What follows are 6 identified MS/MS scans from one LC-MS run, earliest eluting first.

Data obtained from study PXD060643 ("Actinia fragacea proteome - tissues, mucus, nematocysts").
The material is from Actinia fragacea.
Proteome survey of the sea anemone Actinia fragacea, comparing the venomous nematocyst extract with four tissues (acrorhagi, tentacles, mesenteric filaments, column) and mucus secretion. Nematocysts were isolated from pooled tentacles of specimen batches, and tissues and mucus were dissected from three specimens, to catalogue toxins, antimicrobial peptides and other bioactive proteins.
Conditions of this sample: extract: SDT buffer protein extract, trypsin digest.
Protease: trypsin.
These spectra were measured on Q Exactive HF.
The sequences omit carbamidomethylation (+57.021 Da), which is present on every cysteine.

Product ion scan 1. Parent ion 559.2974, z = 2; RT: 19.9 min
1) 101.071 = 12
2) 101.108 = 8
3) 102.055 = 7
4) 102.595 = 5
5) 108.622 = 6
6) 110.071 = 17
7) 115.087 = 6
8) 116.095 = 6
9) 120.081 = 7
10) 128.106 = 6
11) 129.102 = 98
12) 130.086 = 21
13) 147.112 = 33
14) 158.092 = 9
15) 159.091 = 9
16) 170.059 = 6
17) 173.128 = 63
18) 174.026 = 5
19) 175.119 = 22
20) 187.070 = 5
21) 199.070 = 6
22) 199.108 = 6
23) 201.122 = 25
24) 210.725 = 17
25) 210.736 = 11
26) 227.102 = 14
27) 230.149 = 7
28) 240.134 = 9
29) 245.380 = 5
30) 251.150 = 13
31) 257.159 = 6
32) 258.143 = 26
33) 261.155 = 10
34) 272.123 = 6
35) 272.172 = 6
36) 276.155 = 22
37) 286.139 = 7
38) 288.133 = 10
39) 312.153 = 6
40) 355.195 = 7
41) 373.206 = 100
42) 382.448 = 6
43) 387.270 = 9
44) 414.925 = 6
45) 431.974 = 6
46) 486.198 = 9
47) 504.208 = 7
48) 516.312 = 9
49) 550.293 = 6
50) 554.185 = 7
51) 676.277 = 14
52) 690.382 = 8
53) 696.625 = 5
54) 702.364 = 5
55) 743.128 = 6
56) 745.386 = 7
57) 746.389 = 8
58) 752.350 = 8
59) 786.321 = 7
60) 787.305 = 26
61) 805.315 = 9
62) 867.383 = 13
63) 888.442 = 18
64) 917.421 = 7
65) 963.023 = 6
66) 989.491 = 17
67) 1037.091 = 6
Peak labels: [(147.112, "y1"), (276.155, "y2"), (373.206, "y3"), (702.364, "y6"), (888.442, "y7"), (989.491, "y8"), (230.149, "b2"), (745.386, "b6"), (129.102, "y1-H2O"), (130.086, "y1-NH3"), (258.143, "y2-H2O"), (355.195, "y3-H2O"), (101.108, "a1"), (550.293, "precursor-H2O^2"), (504.208, "int TWES"), (102.055, "imm(E)"), (159.091, "imm(W)")]
Likeliest peptide: KTWESIPEK (0.99)
Precursor error: -1.1 ppm | Matched intensity: 44% | Backbone bonds with an ion: 6 of 8 | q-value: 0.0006

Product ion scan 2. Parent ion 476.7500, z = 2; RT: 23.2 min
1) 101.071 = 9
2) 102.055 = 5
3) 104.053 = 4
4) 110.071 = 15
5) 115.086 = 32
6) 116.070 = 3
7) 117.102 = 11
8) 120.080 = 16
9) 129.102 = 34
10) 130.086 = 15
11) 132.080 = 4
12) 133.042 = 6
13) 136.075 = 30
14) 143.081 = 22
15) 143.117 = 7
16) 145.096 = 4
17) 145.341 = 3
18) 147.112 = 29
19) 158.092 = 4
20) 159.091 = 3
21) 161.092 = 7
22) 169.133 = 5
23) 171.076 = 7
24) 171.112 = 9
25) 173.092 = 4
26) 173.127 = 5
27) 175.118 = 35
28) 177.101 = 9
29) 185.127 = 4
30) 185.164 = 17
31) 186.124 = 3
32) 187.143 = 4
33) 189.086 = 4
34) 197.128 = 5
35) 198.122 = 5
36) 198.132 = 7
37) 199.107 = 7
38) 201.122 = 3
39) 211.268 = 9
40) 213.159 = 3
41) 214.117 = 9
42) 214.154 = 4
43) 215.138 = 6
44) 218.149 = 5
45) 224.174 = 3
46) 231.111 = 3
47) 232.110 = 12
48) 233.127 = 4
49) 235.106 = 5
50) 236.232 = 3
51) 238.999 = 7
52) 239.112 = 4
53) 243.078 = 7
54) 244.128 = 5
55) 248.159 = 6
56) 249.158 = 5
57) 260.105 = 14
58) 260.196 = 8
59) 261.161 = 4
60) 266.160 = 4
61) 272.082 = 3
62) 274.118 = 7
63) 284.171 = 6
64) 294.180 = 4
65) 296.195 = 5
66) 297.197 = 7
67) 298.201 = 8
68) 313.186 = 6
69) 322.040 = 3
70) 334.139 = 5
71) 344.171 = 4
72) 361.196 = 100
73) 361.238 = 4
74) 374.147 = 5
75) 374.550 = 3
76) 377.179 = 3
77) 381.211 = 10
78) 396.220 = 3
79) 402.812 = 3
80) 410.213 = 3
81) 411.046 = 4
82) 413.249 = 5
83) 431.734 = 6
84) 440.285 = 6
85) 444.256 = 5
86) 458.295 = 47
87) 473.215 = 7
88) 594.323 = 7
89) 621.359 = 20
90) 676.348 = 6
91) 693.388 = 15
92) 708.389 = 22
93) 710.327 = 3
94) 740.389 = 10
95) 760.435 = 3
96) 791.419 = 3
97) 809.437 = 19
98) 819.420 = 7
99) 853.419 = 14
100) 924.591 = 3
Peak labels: [(147.112, "y1"), (218.149, "y2"), (381.211, "y3"), (594.323, "y5"), (693.388, "y6"), (853.419, "y7"), (260.105, "b2"), (473.215, "b4"), (129.102, "y1-H2O"), (130.086, "y1-NH3"), (201.122, "y2-NH3"), (232.110, "a2"), (133.042, "imm(C(cam))"), (136.075, "imm(Y)")]
Likeliest peptide: VCVNVYAK (0.99)
Precursor error: +0.7 ppm | Matched intensity: 21% | Backbone bonds with an ion: 7 of 7 | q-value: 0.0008

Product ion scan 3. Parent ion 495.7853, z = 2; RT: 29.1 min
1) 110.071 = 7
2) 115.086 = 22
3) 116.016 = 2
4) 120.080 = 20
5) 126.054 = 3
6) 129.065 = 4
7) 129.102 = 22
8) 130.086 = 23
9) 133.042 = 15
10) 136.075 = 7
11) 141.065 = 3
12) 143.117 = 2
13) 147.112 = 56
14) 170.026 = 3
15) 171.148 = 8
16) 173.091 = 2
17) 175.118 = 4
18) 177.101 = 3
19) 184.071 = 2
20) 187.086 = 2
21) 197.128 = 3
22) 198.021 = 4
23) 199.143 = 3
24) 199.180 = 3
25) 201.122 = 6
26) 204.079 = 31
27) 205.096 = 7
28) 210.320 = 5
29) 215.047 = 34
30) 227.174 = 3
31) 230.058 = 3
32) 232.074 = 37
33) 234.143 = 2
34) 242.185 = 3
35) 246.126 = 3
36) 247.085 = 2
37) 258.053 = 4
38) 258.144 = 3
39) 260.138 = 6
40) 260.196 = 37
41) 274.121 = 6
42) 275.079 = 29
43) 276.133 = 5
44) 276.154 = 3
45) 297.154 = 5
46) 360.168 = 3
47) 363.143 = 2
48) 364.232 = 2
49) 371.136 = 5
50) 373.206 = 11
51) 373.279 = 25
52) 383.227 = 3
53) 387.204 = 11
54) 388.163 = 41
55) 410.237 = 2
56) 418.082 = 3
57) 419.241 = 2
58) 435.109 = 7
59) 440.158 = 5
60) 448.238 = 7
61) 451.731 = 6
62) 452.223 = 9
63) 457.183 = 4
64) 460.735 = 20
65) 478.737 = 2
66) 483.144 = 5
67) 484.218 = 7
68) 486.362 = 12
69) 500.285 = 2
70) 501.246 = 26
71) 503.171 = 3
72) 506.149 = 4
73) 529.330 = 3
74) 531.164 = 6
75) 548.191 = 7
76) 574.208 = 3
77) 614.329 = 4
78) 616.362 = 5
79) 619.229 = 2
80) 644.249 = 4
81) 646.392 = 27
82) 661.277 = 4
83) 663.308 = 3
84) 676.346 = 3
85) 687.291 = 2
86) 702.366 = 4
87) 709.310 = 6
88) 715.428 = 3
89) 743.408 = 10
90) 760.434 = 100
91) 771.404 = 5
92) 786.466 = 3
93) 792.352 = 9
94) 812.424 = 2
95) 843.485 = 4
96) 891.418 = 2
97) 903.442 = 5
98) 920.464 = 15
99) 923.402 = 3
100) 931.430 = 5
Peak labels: [(147.112, "y1"), (234.143, "y2"), (529.330, "y5"), (616.362, "y6"), (715.428, "y7"), (786.466, "y8"), (843.485, "y9"), (205.096, "b2"), (276.133, "b3"), (129.102, "y1-H2O"), (130.086, "y1-NH3"), (187.086, "b2-H2O"), (177.101, "a2"), (120.080, "imm(F)")]
Likeliest peptide: FGAVSPVVSK (0.90)
Precursor error: +1.5 ppm | Matched intensity: 17% | Backbone bonds with an ion: 7 of 9 | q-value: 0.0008
Probably co-isolated: ACNCLLLK (2+), giving b2 232.074, y2 260.196, y3 373.279, y4 486.362, b4 506.149, b5 619.229, y5 646.392, y6 760.434, y7 920.464

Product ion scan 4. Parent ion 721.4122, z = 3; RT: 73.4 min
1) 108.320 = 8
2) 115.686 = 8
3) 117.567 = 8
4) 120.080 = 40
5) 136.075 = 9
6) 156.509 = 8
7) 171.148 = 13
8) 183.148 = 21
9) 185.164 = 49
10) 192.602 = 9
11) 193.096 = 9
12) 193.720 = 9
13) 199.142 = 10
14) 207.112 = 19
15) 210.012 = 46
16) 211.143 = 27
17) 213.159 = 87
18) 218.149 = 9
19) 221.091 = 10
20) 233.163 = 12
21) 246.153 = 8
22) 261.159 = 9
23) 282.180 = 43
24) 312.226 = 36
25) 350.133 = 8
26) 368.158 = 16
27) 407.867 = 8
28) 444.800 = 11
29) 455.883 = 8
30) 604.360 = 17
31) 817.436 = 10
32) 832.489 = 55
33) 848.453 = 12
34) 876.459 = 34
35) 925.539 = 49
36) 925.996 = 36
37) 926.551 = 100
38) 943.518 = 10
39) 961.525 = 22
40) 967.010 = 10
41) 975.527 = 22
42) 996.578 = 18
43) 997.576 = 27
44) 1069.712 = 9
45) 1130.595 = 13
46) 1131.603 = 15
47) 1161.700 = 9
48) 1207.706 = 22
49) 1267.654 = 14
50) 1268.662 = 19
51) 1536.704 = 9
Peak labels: [(218.149, "y2"), (817.436, "y8"), (1130.595, "y11"), (1267.654, "y12"), (876.459, "y18^2"), (925.996, "y19^2"), (975.527, "y20^2"), (213.159, "b2"), (312.226, "b3"), (967.010, "y20-NH3^2"), (185.164, "a2"), (1131.603, "y11 isotope"), (1268.662, "y12 isotope")]
Likeliest peptide: VLVVGGGVTLHEALSAAEQLAK (0.90)
Precursor error: +1.9 ppm | Matched intensity: 33% | Backbone bonds with an ion: 7 of 21 | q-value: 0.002

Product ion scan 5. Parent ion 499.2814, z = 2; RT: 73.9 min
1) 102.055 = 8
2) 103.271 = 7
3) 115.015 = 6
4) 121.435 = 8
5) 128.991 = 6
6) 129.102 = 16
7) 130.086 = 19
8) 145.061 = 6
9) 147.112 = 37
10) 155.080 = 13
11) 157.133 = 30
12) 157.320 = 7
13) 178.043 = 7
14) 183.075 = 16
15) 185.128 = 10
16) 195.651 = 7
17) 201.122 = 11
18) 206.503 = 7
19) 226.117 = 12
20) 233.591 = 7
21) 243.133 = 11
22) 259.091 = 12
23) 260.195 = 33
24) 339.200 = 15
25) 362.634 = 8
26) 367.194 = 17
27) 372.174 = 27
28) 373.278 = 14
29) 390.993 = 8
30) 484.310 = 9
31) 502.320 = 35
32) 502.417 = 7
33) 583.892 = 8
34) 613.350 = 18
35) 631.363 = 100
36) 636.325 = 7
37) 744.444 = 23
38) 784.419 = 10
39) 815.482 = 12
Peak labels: [(147.112, "y1"), (260.195, "y2"), (373.278, "y3"), (502.320, "y4"), (631.363, "y5"), (744.444, "y6"), (815.482, "y7"), (183.075, "b2"), (367.194, "b4"), (129.102, "y1-H2O"), (130.086, "y1-NH3"), (484.310, "y4-H2O"), (613.350, "y5-H2O"), (155.080, "a2"), (226.117, "a3"), (339.200, "a4"), (157.133, "int AL-CO"), (185.128, "int AL"), (243.133, "int LE"), (259.091, "int EE"), (372.174, "int LEE"), (102.055, "imm(E)")]
Likeliest peptide: (-17.03)-QAALEELLK (0.99)
Precursor error: -0.9 ppm | Matched intensity: 79% | Backbone bonds with an ion: 7 of 8 | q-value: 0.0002

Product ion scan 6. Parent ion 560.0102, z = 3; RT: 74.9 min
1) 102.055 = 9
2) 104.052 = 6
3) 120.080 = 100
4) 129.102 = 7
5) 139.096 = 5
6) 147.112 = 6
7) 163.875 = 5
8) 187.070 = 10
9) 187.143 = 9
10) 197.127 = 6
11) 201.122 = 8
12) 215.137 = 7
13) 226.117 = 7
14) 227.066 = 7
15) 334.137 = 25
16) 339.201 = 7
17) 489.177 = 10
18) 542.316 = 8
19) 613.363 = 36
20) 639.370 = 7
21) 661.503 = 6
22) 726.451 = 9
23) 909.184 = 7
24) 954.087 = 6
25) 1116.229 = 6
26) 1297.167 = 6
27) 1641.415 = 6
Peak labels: [(147.112, "y1"), (613.363, "y5"), (726.451, "y6"), (215.137, "b2"), (542.316, "b5"), (639.370, "b6"), (129.102, "y1-H2O"), (197.127, "b2-H2O"), (187.143, "a2"), (339.201, "int LPQ")]
Likeliest peptide: LTLVDPVTLLPQLQK (0.90)
Precursor error: +0.7 ppm | Matched intensity: 31% | Backbone bonds with an ion: 6 of 14 | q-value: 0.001